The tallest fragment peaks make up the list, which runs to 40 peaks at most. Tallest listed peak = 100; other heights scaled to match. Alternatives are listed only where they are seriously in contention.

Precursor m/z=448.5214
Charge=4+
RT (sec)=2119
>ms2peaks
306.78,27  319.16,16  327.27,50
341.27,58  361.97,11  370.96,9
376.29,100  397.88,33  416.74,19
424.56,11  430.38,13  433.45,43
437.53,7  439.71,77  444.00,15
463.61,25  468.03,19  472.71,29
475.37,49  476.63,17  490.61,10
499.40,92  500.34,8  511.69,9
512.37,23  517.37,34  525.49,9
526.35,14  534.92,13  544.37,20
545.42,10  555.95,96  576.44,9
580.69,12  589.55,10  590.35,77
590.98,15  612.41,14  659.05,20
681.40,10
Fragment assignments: 376.29 y1 +K[TMT6plex], 475.37 y2 +V, 612.41 y3 +H, 499.40 y7(2+), 555.95 y8(2+) +L, 544.37 b3 +[TMT6plex]-VNT, 681.40 b4 +H, 341.27 b4(2+), 397.88 b5(2+) +L, 433.45 b6(2+) +A, 590.35 b9(2+) +SVQ, 659.05 b10(2+) +H, 439.71 b10(3+), 370.96 y4(2+) or y8(3+), 526.35 b8(2+) or b3-H2O
Possible identities:
1) [TMT6plex]-VNTHLASVQHVK[TMT6plex], confident
Chemical formula: C74[13C]8H137N21[15N]2O21
Calculated monoisotopic mass: 1790.0568 Da
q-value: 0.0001
Protein: tRNA (cytosine(72)-C(5))-methyltransferase NSUN6 (NSUN6, Q8TEA1)
Measured neutral mass: 1790.056 Da
Stretches of unproven order: V1-T3, S7-Q9

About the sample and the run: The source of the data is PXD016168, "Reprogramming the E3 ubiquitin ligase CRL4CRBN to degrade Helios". The sample was obtained from Homo sapiens. Proteins were proteolysed with trypsin. Spectra were recorded on Orbitrap Fusion Lumos using CID fragmentation. Fragment m/z values are accurate only to about 0.5.